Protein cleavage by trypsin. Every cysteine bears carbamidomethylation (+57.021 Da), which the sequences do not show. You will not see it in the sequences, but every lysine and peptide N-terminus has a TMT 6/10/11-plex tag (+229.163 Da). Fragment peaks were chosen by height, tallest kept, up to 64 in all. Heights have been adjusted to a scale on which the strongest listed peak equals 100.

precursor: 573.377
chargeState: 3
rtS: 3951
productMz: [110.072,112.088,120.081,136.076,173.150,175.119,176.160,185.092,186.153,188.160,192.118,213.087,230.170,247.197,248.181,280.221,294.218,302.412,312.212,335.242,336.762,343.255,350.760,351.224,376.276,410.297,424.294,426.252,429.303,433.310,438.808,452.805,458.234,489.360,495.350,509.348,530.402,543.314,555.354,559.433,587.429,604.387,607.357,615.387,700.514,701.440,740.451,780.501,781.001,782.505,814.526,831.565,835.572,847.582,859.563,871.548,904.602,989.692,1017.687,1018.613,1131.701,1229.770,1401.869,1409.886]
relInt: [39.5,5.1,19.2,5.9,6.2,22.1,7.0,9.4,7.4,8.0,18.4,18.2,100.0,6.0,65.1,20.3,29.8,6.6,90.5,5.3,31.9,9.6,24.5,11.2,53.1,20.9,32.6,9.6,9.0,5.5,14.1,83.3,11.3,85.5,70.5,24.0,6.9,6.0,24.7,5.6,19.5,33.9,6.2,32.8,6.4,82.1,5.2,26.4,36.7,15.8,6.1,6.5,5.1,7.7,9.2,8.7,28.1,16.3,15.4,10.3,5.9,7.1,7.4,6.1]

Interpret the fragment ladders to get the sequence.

Precursor m/z = 573.377, charge = 3+, neutral mass = 1717.109 Da.

y series, reading in from the C-terminus, initial value water plus a proton (19.018):
y1 376.276: +357.258 = K(+229.16)
y2 489.360: +113.084 = L/I
y3 604.387: +115.027 = D
y4 701.440: +97.053 = P
y5 814.526: +113.086 = L/I
y6 871.548: +57.022 = G
y7 1018.613: +147.065 = F
y8 1131.701: +113.088 = L/I
From the last y ion to the whole peptide (MH+): 586.42 = K(+229.16) with the terminal +229.16

The b ladder begins at 1.007 (a proton) and is read from the N-terminus:
b1 587.429: +586.422 = K(+229.16) with the terminal +229.16
b2 700.514: +113.085 = L/I
b3 847.582: +147.068 = F
b4 904.602: +57.020 = G
b5 1017.687: +113.085 = L/I
b7 1229.770: +212.083 = a mass that would fit D + P
Step from the final b ion to the whole peptide (MH+ - H2O): 470.34 = a mass that would fit K(+229.16) + L/I

Assigned peptide KIFGLPDLK, theoretical mass 1717.111 Da. The masses do not tell L from I, so that choice is not read from the ladders.

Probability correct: 0.99
Assignments: y1 376.28; y2 489.36; y3 604.39; y4 701.44; y4(2+) 351.22; y5 814.53; y6 871.55; y7 1018.61; y8 1131.70; b1 587.43; b1(2+) 294.22; b2 700.51; b2(2+) 350.76; b3 847.58; b3(2+) 424.29; b4 904.60; b4(2+) 452.81; b5 1017.69; b5(2+) 509.35; b7 1229.77; b7(2+) 615.39; a1 559.43; a5 989.69; precursor(2+) 859.56; int. PD-28 185.09; int. PD 213.09; imm F 120.08; whole tag 230.17